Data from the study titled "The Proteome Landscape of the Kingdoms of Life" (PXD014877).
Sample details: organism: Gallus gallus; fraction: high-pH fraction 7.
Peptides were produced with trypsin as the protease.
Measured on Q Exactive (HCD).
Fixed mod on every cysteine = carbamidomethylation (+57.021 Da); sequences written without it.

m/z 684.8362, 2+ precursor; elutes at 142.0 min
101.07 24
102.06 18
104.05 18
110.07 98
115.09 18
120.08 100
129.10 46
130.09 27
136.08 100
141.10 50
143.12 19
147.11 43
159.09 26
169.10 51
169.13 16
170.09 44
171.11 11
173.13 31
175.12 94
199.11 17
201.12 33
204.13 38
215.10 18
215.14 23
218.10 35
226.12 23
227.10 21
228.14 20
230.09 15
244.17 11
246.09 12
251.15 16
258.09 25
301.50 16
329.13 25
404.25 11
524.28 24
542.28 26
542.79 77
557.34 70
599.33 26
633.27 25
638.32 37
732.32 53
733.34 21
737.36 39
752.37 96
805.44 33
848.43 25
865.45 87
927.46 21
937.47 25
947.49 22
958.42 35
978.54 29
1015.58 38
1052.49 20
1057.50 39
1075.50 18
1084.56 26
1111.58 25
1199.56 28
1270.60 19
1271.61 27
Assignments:
ion	m/z
y1	147.11
y2	204.13
y4	404.25
y8	927.46
y10	1111.58
y11	1271.61
b2	258.09
b3	329.13
y1-H2O	129.10
y1-NH3	130.09
a2	230.09
Imm-Y	136.08
Suggested sequence: PCALCSLYSIGK - fairly confident
Modified residues: only the fixed ones | Calculated mass: 1367.6577 Da | Precursor mass error: +0.1 ppm | Bond coverage: 7 of 11 | Protein match: Macrophage migration inhibitory factor (MIF, Q02960) | Position in protein: 56-67 | Specificity: one end was not made by the enzyme